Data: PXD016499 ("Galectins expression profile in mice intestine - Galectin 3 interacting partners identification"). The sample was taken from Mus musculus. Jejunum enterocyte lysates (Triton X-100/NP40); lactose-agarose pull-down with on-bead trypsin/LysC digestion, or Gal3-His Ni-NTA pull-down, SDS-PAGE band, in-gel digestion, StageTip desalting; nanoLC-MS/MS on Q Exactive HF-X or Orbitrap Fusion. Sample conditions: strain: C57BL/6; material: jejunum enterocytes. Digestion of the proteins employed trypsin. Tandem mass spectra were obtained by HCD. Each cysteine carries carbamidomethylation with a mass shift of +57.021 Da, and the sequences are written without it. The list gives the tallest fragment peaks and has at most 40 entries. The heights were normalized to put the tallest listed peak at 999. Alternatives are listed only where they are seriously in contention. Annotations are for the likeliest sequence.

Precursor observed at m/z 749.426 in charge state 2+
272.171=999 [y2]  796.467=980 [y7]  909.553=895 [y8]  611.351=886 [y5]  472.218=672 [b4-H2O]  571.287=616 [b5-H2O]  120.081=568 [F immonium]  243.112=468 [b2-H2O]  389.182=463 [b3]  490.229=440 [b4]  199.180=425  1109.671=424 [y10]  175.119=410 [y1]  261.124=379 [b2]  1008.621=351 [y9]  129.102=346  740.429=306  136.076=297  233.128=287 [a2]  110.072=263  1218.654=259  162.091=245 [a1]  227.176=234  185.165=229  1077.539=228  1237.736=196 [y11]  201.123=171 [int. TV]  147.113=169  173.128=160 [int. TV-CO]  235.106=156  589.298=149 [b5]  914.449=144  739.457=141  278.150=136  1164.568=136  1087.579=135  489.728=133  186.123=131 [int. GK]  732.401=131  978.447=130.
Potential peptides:
- [+42.0106]-FAQTVIGKPIEPR: fairly high, 90%
Modified residues: acetylation on the N-terminus
Intensity explained: 71%
Cleavages seen: 8 of 12
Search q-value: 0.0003
From protein: Peroxisomal bifunctional enzyme (Ehhadh, Q9DBM2)
Organism: Mus musculus